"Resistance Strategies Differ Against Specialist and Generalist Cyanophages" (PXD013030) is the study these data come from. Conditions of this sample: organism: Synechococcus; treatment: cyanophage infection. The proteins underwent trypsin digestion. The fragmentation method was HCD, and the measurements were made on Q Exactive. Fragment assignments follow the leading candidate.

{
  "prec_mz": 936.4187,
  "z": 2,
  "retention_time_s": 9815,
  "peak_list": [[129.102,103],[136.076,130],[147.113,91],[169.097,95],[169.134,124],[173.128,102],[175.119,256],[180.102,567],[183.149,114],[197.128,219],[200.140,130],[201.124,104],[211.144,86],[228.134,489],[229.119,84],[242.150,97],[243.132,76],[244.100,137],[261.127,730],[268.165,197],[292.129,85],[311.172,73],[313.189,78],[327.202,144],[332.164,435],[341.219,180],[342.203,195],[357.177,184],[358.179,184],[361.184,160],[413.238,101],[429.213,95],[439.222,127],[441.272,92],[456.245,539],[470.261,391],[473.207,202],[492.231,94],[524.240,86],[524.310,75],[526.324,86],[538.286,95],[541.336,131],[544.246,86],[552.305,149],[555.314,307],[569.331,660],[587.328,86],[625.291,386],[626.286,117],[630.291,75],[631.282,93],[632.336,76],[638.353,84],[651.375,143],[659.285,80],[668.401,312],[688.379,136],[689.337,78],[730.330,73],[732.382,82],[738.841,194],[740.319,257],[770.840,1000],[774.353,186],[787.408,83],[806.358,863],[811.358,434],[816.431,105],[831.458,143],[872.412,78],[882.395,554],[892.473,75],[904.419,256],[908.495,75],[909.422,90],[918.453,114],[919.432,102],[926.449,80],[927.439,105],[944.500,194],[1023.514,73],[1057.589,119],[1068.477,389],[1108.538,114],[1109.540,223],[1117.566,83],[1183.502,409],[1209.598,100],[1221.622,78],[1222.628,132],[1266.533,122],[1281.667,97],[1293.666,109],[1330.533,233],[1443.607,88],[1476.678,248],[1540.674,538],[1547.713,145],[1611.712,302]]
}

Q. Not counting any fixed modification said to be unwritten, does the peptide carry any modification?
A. Yes, the peptide is modified: oxidation on M2 and oxidation on M6.

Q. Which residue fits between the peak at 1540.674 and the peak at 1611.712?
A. A gap of 71.038 fits alanine (A), residue mass 71.037.

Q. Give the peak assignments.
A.
175.119: y1
361.184: y3
625.291: y5
740.319: y6
811.358: y7
882.395: y8
1068.477: y9
1183.502: y10
1330.533: y11
1540.674: y13
770.840: y13++
1611.712: y14
806.358: y14++
261.127: b2
332.164: b3
429.213: b4
689.337: b6
1266.533: y11-CH4SO
1476.678: y13-CH4SO
738.841: y13-CH4SO++
1547.713: y14-CH4SO
197.128: b2-CH4SO
268.165: b3-CH4SO
926.449: b8-CH4SO
904.419: precursor-CH4SO++
358.179: int PLM(+15.99)
473.207: int PLM(+15.99)D
659.285: int PLM(+15.99)DW
136.076: imm Y

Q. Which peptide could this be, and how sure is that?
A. {"LM(+15.99)APLM(+15.99)DWAADTYGER": "99%"}

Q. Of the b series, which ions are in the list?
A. b2, b3, b4 and b6.

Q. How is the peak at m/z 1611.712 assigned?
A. The ion y14 gives the peak at m/z 1611.712; it corresponds to the last 14 residues (APLMDWAADTYGER), charge 1+.

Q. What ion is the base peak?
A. What appears at m/z 770.840 is y13++, namely the last 13 residues (PLMDWAADTYGER), charge 2+.